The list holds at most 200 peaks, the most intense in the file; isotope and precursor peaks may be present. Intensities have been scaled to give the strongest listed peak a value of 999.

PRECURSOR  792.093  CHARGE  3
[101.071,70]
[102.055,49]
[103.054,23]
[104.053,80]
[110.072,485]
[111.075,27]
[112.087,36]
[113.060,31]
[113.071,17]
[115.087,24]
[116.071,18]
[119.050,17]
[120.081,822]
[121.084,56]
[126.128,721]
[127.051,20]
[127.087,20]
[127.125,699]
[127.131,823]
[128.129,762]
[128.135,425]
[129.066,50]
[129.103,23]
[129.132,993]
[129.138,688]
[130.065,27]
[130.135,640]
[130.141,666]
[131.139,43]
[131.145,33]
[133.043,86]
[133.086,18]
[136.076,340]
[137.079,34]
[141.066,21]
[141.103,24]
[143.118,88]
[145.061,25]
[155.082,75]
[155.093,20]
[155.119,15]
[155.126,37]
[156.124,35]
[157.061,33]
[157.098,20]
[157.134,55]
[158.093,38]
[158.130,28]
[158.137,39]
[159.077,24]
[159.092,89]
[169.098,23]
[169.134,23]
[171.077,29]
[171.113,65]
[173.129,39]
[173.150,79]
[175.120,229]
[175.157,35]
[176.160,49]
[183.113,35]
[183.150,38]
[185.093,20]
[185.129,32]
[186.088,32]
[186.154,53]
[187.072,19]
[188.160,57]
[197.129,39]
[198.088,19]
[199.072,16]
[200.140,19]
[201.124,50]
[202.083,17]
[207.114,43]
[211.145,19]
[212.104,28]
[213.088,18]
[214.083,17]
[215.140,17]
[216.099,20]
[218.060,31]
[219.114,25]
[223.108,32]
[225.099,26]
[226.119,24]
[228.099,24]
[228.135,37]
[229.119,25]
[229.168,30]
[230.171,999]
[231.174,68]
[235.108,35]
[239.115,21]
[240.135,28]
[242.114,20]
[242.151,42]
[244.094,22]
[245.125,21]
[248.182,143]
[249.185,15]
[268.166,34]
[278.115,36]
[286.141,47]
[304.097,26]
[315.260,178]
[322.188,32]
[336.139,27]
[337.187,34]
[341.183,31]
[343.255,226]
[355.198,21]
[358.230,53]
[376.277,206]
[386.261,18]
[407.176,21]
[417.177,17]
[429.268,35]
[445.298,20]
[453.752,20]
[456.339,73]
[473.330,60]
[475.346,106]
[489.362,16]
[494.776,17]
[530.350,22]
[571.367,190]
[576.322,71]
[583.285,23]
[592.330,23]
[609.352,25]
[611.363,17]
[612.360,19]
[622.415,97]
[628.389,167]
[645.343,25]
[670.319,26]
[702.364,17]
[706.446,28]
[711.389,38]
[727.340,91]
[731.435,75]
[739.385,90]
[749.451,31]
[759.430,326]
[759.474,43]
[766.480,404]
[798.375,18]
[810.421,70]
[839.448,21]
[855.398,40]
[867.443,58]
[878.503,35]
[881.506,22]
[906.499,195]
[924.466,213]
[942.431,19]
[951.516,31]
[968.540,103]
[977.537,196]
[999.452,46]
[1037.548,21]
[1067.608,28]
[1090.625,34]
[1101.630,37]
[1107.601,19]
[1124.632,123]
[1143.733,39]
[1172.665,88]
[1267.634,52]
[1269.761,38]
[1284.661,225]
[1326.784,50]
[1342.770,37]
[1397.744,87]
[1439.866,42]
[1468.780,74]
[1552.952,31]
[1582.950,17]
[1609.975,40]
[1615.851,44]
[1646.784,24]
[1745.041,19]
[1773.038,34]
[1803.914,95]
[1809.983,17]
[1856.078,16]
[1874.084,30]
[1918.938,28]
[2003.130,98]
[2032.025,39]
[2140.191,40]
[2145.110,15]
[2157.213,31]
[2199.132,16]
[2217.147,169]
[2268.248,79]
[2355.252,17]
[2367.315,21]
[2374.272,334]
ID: [+229.1629]-ILDGMFAIC[+57.0215]GVSDSK[+229.1629]FR
Match confidence: secure, 99%
Theoretical neutral mass: 2373.2591 Da | Explained intensity: 66% | From protein: Histidine--tRNA ligase, cytoplasmic (HARS1, P12081) | Taxon: Homo sapiens | Neutral mass: 2373.257 Da | Order not shown by the fragments: S14-K15
Peak labels:
ion	m/z
y1	175.120
y2	322.188
y4	766.480
y5	881.506
y6	968.540
y7	1067.608
y8	1124.632
y9	1284.661
y10	1397.744
y11	1468.780
y12	1615.851
y14	1803.914
y15	1918.938
y16	2032.025
b1	343.255
b2	456.339
b3	571.367
b4	628.389
b5	759.430
b6	906.499
b7	977.537
b8	1090.625
y1-17	158.093
y4-17	749.451
y6-17	951.516
y8-17	1107.601
y9-17	1267.634
a1	315.260
a5	731.435
a6	878.503
precursor	2374.272
internal-LDG	286.141
internal-DGM	304.097
internal-GMF	336.139
internal-GMFA	407.176
imm M	104.053
imm R-17	112.087
imm F	120.081
imm C(cam)	133.043
cleaved tag	230.171
reporter	126.128
reporter	127.125
reporter	127.131
reporter	128.129
reporter	128.135
reporter	129.132
reporter	129.138
reporter	130.135
reporter	130.141
reporter	131.139
reporter	131.145
imm F M+1	121.084
cleaved tag M+1	231.174

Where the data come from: Sample source (organism): Homo sapiens. The sample: strain: iPSC line with NKX2-1 GFP and SFTPC tdTomato reporters; material: iPSC-derived alveolar epithelial type 2 cells; genotype: doxycycline-inducible KRAS G12D in AAVS1; extract: whole proteome; tmt mix: doxycycline vs vehicle. The peptides result from digestion with trypsin. Instrument: Q Exactive HF-X. Fragment peaks have been charge-reduced to 1+ wherever their charge could be determined.